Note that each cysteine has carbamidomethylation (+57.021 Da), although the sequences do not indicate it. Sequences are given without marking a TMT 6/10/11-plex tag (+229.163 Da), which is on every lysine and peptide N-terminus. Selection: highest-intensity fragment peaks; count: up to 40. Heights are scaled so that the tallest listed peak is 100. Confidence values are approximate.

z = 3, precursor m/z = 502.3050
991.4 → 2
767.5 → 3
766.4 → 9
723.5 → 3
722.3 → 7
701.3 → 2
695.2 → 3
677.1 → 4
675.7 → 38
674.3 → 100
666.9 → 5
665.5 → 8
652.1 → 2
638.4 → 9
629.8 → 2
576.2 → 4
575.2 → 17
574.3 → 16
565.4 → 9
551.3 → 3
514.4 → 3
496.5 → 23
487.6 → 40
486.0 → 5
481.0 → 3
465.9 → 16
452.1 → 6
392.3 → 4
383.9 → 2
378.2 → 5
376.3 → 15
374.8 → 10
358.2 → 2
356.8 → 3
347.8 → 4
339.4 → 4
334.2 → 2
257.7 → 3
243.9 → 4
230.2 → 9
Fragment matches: 257.7 [b2++] | 356.8 [b4++] | 376.3 [y1] | 392.3 [b5++] | 465.9 [b6++] | 487.6 [y7-H2O++ or y7-NH3++] | 514.4 [b2] | 565.4 [b8++ or y8-H2O++] | 574.3 [y8++] | 575.2 [y3] | 576.2 [y3 isotope] | 722.3 [y4] | 723.5 [y4 isotope] | 766.4 [b5-NH3] | 767.5 [b5-NH3 isotope] | 991.4 [y7]
Top hit: QRPTAFAQK
Confidence: very high
Theoretical neutral mass: 1503.8927 Da
Precursor error: +0.3 ppm
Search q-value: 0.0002

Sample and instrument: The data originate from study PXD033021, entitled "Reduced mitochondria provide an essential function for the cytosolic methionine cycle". Species of origin: Paratrimastix pyriformis. The sample: material: cells; tmt channels: differential centrifugation subcellular fractions (LOPIT). Protease for the digest: trypsin. Spectra were acquired by CID fragmentation; the instrument was Orbitrap Fusion. Low-resolution MS/MS; allow 0.5 m/z on fragment masses.